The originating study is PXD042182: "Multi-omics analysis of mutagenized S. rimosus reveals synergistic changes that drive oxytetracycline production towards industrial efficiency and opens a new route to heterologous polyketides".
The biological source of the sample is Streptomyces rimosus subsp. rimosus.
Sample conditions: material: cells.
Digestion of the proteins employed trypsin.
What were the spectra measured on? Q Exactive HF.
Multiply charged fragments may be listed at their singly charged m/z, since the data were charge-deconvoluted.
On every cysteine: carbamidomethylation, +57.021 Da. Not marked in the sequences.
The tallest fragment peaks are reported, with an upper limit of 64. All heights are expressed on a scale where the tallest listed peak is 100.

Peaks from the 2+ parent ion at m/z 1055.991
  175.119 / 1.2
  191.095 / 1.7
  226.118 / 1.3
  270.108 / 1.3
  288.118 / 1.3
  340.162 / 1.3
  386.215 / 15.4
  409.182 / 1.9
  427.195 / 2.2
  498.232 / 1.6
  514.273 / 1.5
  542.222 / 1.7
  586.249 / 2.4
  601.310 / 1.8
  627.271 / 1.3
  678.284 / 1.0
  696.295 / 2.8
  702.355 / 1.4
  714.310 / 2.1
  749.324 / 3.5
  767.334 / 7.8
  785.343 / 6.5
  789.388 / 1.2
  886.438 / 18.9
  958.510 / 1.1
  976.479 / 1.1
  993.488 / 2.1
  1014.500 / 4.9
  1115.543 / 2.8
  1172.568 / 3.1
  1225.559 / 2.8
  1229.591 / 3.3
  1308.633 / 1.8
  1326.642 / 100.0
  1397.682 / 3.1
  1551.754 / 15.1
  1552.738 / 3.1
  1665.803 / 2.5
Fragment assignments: y1+ = 175.119 | y4+ = 386.215 | y6+ = 514.273 | y7+ = 601.310 | y8+ = 702.355 | y9+ = 789.388 | y10+ = 886.438 | y12+ = 1014.500 | y13+ = 1115.543 | y14+ = 1172.568 | y15+ = 1229.591 | y16+ = 1326.642 | y17+ = 1397.682 | y19+ = 1551.754 | y21+ = 1665.803 | b3+ = 288.118 | b9+ = 714.310 | b10+ = 785.343 | b16+ = 1225.559 | y16-H2O+ = 1308.633 | b3-H2O+ = 270.108 | b7-H2O+ = 542.222 | b9-H2O+ = 696.295 | b10-H2O+ = 767.334 | int(PGA) = 226.118
Likeliest peptide: ASEASGGPGAPGGTGAPSTSGAPGGR (0.99)
Mods: none
Monoisotopic mass: 2109.9675 Da
Explained intensity: 89%
Backbone bonds with an ion: 16 of 25
Protein match: Sec-independent protein translocase protein TatA (tatA, A0ABY3Z2S7)
Residues: 66-91
Species: Streptomyces rimosus
Observed mass: 2109.967 Da
Residues whose order the peaks leave open: A1-E3, A4-S5, P8-G9, G15-A16, G21-A22, P23-G25